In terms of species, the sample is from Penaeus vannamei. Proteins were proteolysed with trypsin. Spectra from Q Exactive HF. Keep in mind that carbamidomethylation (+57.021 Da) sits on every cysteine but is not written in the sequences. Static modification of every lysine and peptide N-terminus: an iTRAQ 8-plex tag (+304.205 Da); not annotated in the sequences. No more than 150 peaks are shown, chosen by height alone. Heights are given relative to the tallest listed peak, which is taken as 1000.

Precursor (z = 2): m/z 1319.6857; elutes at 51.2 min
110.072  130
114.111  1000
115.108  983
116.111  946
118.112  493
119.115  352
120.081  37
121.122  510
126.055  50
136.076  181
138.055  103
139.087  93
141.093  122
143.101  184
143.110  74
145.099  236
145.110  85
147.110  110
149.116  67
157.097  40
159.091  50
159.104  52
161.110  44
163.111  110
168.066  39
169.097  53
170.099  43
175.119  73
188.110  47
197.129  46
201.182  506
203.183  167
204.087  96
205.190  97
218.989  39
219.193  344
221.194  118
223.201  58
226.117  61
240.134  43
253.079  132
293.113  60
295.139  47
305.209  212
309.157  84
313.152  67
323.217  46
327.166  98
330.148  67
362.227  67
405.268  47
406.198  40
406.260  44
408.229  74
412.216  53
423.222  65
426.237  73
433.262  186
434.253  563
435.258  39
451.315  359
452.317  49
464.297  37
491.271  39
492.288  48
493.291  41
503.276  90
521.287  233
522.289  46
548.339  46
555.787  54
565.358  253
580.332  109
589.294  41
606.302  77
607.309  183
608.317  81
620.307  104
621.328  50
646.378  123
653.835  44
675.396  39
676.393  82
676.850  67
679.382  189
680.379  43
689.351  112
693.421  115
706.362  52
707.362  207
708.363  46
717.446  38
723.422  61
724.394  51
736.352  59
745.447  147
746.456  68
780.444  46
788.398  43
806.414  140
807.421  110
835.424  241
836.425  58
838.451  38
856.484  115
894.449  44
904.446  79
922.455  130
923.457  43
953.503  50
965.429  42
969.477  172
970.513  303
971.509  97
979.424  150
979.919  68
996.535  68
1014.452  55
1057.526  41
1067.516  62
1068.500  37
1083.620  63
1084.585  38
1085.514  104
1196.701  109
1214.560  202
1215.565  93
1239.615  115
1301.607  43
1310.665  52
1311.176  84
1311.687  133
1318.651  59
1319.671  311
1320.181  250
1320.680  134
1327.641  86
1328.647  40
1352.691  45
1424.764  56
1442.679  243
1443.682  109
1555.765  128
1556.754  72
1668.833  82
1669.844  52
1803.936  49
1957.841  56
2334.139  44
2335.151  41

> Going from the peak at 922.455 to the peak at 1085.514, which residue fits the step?
Observed difference: 163.059. Matching residue: tyrosine (Y). Residue mass: 163.063.

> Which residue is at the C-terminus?
Lysine, symbol K.

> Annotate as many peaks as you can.
114.111	reporter ion
115.108	reporter ion
116.111	reporter ion
118.112	reporter ion
119.115	reporter ion
121.122	reporter ion
136.076	imm. Y
159.091	imm. W
293.113	int YE
305.209	cleaved tag
406.198	int YEL
406.260	a1
434.253	b1
435.258	b1 M+1
451.315	y1
452.317	y1 M+1
503.276	b2-H2O
521.287	b2
522.289	b2 M+1
548.339	y2-NH3
565.358	y2
676.393	y3-NH3
679.382	a3
680.379	a3 M+1
689.351	b3-H2O
693.421	y3
707.362	b3
708.363	b3 M+1
835.424	b4
836.425	b4 M+1
856.484	y4
904.446	b5-H2O
922.455	b5
923.457	b5 M+1
953.503	y5-NH3
970.513	y5
971.509	y5 M+1
1057.526	a6
1067.516	b6-H2O
1068.500	b6-NH3
1083.620	y6
1085.514	b6
1196.701	y7
1214.560	b7
1215.565	b7 M+1
1310.665	parent-H2O++
1311.176	parent-H2O++ M+1
1311.687	parent-H2O++ M+2
1327.641	b8
1328.647	b8 M+1
1442.679	b9
1443.682	b9 M+1
1555.765	b10
1668.833	b11
1669.844	b11 M+1
1803.936	y12

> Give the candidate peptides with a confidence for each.
ESWQSYELDLINYQNK - 99%

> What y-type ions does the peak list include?
y1, y2, y3, y4, y5, y6, y7 and y12.

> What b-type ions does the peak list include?
b1, b2, b3, b4, b5, b6, b7, b8, b9, b10 and b11.

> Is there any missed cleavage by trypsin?
No.

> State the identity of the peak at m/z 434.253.
Ion b1 is the peak at m/z 434.253: the first residue (E), charge 1+.